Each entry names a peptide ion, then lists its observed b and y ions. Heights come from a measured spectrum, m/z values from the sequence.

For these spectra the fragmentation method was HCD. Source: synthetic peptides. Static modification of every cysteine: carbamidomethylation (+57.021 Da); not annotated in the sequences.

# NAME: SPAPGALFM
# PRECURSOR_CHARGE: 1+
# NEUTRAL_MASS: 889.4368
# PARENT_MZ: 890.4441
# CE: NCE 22
m/z | int | assignment
:--- | :--- | :---
256.129 | 10 | b3
410.203 | 10 | b5
481.241 | 130 | b6
594.325 | 380 | b7
635.322 | 999 | y6
706.359 | 190 | y7
741.393 | 330 | b8
803.412 | 20 | y8

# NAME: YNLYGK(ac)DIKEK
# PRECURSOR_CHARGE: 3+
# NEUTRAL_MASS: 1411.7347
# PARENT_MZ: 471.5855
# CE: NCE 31
m/z | int | assignment
:--- | :--- | :---
147.113 | 180 | y1
259.171 | 80 | y4 2+
276.155 | 200 | y2
278.114 | 649 | b2
391.198 | 240 | b3
401.737 | 130 | y6 2+
404.250 | 250 | y3
430.248 | 639 | y7 2+
511.779 | 739 | y8 2+
517.334 | 170 | y4
568.322 | 220 | y9 2+
625.343 | 120 | y10 2+
632.361 | 440 | y5
802.467 | 150 | y6
859.488 | 999 | y7
1022.552 | 450 | y8

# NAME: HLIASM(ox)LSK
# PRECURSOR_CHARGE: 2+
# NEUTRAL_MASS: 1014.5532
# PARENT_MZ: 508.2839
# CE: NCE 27
m/z | int | assignment
:--- | :--- | :---
147.113 | 70 | y1
234.145 | 90 | y2
251.150 | 969 | b2
326.670 | 10 | y6 2+
335.173 | 20 | b6 2+
347.229 | 40 | y3
364.234 | 140 | b3
435.231 | 20 | b8 2+
435.271 | 30 | b4
522.303 | 20 | b5
581.296 | 60 | y5
652.333 | 270 | y6
669.339 | 80 | b6
765.417 | 999 | y7
782.423 | 70 | b7
869.455 | 50 | b8
878.502 | 340 | y8

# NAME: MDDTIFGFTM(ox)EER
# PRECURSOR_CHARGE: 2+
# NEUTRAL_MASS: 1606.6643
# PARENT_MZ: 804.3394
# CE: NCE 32
m/z | int | assignment
:--- | :--- | :---
175.119 | 162 | y1
247.075 | 257 | b2
304.162 | 135 | y2
362.102 | 324 | b3
433.204 | 40 | y3
463.149 | 513 | b4
516.726 | 40 | y8 2+
576.233 | 54 | b5
580.240 | 40 | y4
681.287 | 122 | y5
828.356 | 135 | y6
885.377 | 635 | y7
1032.446 | 999 | y8
1145.530 | 162 | y9
1246.577 | 40 | y10
1361.604 | 27 | y11

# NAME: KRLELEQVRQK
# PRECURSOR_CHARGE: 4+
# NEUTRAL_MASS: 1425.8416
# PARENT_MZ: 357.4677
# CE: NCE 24
m/z | int | assignment
:--- | :--- | :---
147.113 | 220 | y1
265.674 | 40 | y4 2+
300.847 | 50 | y7 3+
329.703 | 220 | y5 2+
384.900 | 50 | b9 3+
394.225 | 599 | y6 2+
427.586 | 140 | b10 3+
431.272 | 180 | y3
433.589 | 999 | y10 3+
449.261 | 90 | b7 2+
450.767 | 629 | y7 2+
515.288 | 160 | y8 2+
571.830 | 180 | y9 2+
576.846 | 60 | b9 2+
658.399 | 110 | y5
787.442 | 60 | y6

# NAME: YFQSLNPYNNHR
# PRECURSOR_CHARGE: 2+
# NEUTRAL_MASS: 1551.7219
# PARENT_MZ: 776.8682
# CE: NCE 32
m/z | int | assignment
:--- | :--- | :---
175.119 | 120 | y1
311.139 | 150 | b2
312.178 | 60 | y2
400.694 | 60 | y6 2+
426.221 | 60 | y3
439.198 | 110 | b3
457.715 | 30 | y7 2+
526.230 | 70 | b4
540.264 | 90 | y4
557.773 | 20 | y9 2+
621.802 | 20 | y10 2+
639.314 | 20 | b5
695.337 | 20 | y11 2+
703.327 | 60 | y5
753.357 | 30 | b6
800.380 | 999 | y6
914.423 | 569 | y7
1027.507 | 180 | y8
1114.539 | 370 | y9
1242.597 | 170 | y10

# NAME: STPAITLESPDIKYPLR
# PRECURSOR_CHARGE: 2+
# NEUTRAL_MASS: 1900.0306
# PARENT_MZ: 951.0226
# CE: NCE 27
m/z | int | assignment
:--- | :--- | :---
175.119 | 35 | y1
189.087 | 24 | b2
286.140 | 24 | b3
357.177 | 259 | b4
385.256 | 165 | y3
470.261 | 106 | b5
544.809 | 12 | y9 2+
548.319 | 118 | y4
571.309 | 59 | b6
665.872 | 35 | y11 2+
676.414 | 59 | y5
684.393 | 35 | b7
716.396 | 118 | y12 2+
772.938 | 94 | y13 2+
789.498 | 118 | y6
808.456 | 12 | y14 2+
813.435 | 47 | b8
856.983 | 999 | y15 2+
900.467 | 35 | b9
907.507 | 24 | y16 2+
1001.578 | 306 | y8
1088.610 | 353 | y9
1217.652 | 317 | y10
1225.631 | 12 | b12
1330.737 | 176 | y11
1431.784 | 411 | y12
1516.789 | 35 | b14
1544.868 | 71 | y13
1615.905 | 24 | y14
1712.958 | 24 | y15

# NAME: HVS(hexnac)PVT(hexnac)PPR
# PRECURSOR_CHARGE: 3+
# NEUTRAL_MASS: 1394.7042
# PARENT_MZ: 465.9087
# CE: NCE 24
m/z | int | assignment
:--- | :--- | :---
237.135 | 999 | b2
369.224 | 110 | y3
527.246 | 30 | b3
673.352 | 20 | y4
869.473 | 130 | y6

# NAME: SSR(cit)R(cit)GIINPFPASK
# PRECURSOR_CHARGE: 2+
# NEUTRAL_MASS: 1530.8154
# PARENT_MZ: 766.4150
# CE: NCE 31
m/z | int | assignment
:--- | :--- | :---
147.113 | 80 | y1
175.071 | 90 | b2
234.145 | 110 | y2
305.182 | 80 | y3
332.156 | 140 | b3
402.235 | 999 | y4
489.242 | 160 | b4
546.263 | 20 | b5
549.303 | 80 | y5
600.840 | 40 | y11 2+
614.328 | 20 | b11 2+
646.356 | 639 | y6
760.399 | 559 | y7
873.483 | 619 | y8
886.474 | 50 | b8
986.567 | 150 | y9
1043.588 | 959 | y10
1130.595 | 20 | b10
1200.674 | 100 | y11

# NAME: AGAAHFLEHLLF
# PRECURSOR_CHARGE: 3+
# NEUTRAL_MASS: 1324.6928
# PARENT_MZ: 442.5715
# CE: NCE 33
m/z | int | assignment
:--- | :--- | :---
129.066 | 480 | b2
166.086 | 699 | y1
200.103 | 100 | b3
204.603 | 10 | b5 2+
271.140 | 30 | b4
279.170 | 470 | y2
408.199 | 140 | b5
467.730 | 999 | b9 2+
524.272 | 60 | b10 2+
528.287 | 150 | y8 2+
529.313 | 70 | y4
555.267 | 110 | b6
563.806 | 40 | y9 2+
599.324 | 30 | y10 2+
627.835 | 120 | y11 2+
658.356 | 30 | y5
668.352 | 100 | b7
771.440 | 50 | y6
797.394 | 579 | b8
918.508 | 90 | y7
934.453 | 150 | b9
1055.567 | 20 | y8

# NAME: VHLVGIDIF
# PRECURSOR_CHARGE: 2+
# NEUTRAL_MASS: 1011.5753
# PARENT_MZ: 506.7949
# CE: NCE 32
m/z | int | assignment
:--- | :--- | :---
166.086 | 829 | y1
237.135 | 390 | b2
279.170 | 70 | y2
350.219 | 709 | b3
367.713 | 10 | b7 2+
449.287 | 280 | b4
506.309 | 310 | b5
619.393 | 210 | b6
734.420 | 999 | b7
847.504 | 120 | b8

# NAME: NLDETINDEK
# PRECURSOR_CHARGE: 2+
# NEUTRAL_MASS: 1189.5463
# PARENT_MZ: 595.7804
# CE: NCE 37
m/z | int | assignment
:--- | :--- | :---
147.113 | 250 | y1
228.134 | 569 | b2
276.155 | 599 | y2
343.161 | 290 | b3
391.182 | 460 | y3
472.204 | 60 | b4
505.225 | 999 | y4
573.251 | 80 | b5
618.309 | 420 | y5
719.357 | 380 | y6
848.400 | 240 | y7
963.427 | 579 | y8
1076.511 | 30 | y9

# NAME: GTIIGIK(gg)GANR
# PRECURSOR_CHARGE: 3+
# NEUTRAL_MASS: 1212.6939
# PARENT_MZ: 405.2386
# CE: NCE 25
m/z | int | assignment
:--- | :--- | :---
159.076 | 150 | b2
175.119 | 40 | y1
272.160 | 80 | b3
289.162 | 60 | y2
330.183 | 589 | y5 2+
360.199 | 80 | y3
385.245 | 40 | b4
386.725 | 290 | y6 2+
415.236 | 679 | y7 2+
417.220 | 999 | y4
442.266 | 40 | b5
463.277 | 30 | b9 2+
471.778 | 859 | y8 2+
528.320 | 150 | y9 2+
659.358 | 280 | y5
772.442 | 40 | y6
829.464 | 280 | y7
942.548 | 10 | y8